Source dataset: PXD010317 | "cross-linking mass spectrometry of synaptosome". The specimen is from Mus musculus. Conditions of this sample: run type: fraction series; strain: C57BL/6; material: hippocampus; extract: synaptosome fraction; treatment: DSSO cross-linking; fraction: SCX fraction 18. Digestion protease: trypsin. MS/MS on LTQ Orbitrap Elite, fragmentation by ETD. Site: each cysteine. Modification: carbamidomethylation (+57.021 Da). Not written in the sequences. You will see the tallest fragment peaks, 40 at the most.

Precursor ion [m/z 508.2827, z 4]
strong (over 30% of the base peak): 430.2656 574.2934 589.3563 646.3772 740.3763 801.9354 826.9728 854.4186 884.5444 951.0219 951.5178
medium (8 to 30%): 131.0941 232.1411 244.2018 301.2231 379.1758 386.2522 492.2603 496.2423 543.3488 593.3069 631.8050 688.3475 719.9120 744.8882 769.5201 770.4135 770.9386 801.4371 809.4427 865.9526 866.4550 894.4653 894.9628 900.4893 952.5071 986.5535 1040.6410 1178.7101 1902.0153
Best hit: LLGELILDRHNFTIM[Oxidation]TK
Match confidence: 50%
Alternative assignments: LLGELLLDRHNFTIM[Oxidation]TK (confidence 50%)
Neutral mass: 2029.102 Da
What each peak is for the first candidate: 951.5178 c16++ 13C; 589.3563 c10++; 646.3772 c11++; 951.0219 c16++; 740.3763 z6; 854.4186 z7; 884.5444 c8; 574.2934 z9++; 430.2656 c4; 826.9728 c14++; 801.9354 z13++ 13C; 719.9120 c12++; 379.1758 z3; 593.3069 z5; 301.2231 c3; 801.4371 z13++; 492.2603 z4; 131.0941 z1; 543.3488 c5; 866.4550 z14++ 13C; 631.8050 z10++; 744.8882 z12++; 900.4893 c15++; 769.5201 c7; 894.9628 z15++ 13C; 232.1411 z2; 244.2018 c2; 894.4653 z15++; 865.9526 z14++; 1902.0153 z16+H; 1040.6410 c9; 496.2423 z8++; 688.3475 z11++